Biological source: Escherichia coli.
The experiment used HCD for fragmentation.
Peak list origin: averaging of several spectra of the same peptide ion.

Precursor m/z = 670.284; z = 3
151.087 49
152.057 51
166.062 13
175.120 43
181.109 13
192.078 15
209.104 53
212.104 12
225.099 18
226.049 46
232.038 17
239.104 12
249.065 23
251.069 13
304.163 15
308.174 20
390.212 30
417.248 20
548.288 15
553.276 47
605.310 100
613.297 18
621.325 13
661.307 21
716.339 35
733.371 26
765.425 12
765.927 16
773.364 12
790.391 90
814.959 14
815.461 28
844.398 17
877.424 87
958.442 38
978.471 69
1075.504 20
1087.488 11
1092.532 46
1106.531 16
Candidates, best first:
1) MS(+79.97)HQHTTQTSGQGMLER (toss-up, 55%)
2) MSHQHT(+79.97)TQTSGQGMLER (long shot, 30%)
3) MSHQHTT(+79.97)QTSGQGMLER (long shot, 10%)
The peaks do not settle the modification site.
From protein: Adenine permease AdeP (adeP, P31466)
Location: 1-17
Taxon: Escherichia coli
Ions assigned under the best match: 175.120: y1; 304.163: y2; 417.248: y3; 548.288: y4; 605.310: y5; 733.371: y6; 790.391: y7; 877.424: y8; 978.471: y9; 1106.531: y10; 716.339: y6-NH3; 773.364: y7-NH3